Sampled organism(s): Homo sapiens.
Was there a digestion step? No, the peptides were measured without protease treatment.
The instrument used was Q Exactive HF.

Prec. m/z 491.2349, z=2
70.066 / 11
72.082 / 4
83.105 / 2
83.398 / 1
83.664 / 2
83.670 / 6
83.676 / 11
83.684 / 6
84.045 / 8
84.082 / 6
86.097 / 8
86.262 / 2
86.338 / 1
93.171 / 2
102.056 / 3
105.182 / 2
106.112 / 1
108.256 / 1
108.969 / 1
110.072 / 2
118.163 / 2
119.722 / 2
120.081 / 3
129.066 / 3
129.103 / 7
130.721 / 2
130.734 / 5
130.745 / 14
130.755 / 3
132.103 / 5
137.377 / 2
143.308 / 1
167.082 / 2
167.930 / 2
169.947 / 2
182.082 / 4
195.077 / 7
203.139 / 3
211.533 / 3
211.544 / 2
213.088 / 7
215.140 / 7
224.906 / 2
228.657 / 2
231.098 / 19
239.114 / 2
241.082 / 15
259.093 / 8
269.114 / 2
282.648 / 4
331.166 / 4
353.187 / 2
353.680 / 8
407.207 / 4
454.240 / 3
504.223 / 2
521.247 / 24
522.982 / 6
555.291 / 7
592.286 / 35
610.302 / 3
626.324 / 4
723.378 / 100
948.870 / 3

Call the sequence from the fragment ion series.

Taking the precursor at m/z 491.2349 with its charge of 2+, we get a neutral mass of 980.455 Da.

The y ladder begins at 19.018 (water plus a proton) and is read from the C-terminus:
y1 132.103: +113.085 = L/I
y2 203.139: +71.036 = A
y4 454.240: +251.101 = possibly H + N
y5 555.291: +101.051 = T
y6 626.324: +71.033 = A
y7 723.378: +97.054 = P
MH+ exceeds the last y ion by 258.08, corresponding to possibly E + E

These steps get as far as (258.08 Da)PAT(251.101 Da)AL, leaving the gaps open. Any L could be I.

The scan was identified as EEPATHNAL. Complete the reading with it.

Gap 258.08 -> EE (258.085)
Gap 251.101 -> HN (251.102)
The whole peptide comes to 980.456 Da, against 980.455 measured.

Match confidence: 99%
Labelled peaks: 132.10: y1, 203.14: y2, 454.24: y4, 555.29: y5, 626.32: y6, 723.38: y7, 259.09: b2, 353.19: y7-H2O^2+, 353.68: y7-NH3^2+, 241.08: b2-H2O, 102.06: a1, 231.10: a2, 239.11: int(TH), 407.21: int(PATH), 521.25: int(PATHN), 592.29: int(PATHNA), 70.07: P immonium, 84.05: E-H2O immonium, 86.10: L/I immonium, 110.07: H immonium